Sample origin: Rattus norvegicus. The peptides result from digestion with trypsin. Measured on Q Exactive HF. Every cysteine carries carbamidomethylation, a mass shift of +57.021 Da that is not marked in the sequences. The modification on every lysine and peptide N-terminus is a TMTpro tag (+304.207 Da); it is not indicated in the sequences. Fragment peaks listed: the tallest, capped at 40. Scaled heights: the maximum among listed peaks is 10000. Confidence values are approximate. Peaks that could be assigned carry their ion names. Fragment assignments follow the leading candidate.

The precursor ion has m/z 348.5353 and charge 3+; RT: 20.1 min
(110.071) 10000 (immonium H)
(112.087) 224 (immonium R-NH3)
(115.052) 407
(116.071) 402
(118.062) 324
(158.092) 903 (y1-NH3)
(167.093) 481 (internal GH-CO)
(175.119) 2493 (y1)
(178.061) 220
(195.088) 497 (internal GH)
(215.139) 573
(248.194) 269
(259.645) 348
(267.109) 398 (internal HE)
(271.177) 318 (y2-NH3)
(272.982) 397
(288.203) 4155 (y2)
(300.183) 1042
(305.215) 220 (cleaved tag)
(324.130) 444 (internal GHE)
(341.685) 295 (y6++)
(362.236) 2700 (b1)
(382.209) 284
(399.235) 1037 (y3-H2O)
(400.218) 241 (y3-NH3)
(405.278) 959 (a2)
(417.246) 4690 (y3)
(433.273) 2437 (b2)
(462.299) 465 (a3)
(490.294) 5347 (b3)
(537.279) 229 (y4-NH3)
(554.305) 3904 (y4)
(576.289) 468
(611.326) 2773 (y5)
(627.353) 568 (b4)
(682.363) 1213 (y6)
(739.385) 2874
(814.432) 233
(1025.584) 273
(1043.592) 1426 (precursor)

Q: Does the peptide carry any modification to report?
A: No, there is none to report.

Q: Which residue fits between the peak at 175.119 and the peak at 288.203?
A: Here the gap is 113.084, a match for leucine or isoleucine (L/I) with its residue mass of 113.084.

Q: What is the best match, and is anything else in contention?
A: GAGHEIR
Chance of being right: 99%

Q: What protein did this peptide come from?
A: Fam49b protein (Cyrib, B2GUZ9), residues 58 to 64.

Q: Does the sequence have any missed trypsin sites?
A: Count: 0.